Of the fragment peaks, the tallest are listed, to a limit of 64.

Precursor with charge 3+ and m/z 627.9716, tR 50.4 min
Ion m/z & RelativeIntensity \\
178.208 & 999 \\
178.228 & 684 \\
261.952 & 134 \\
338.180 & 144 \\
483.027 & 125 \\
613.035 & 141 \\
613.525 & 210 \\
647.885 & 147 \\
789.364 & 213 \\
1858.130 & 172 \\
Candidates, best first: {"(pyro)-QFHNEVLK(gg)AHNEYR": "tentative"}
Neutral mass: 1880.893 Da
Interpreted peaks: 338.180: y2, 789.364: y6

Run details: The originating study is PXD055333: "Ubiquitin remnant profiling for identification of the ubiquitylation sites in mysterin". The sample was sourced from Homo sapiens. The proteins had been digested by trypsin. Peptides were fragmented with HCD and the spectra were recorded on Orbitrap Fusion Lumos.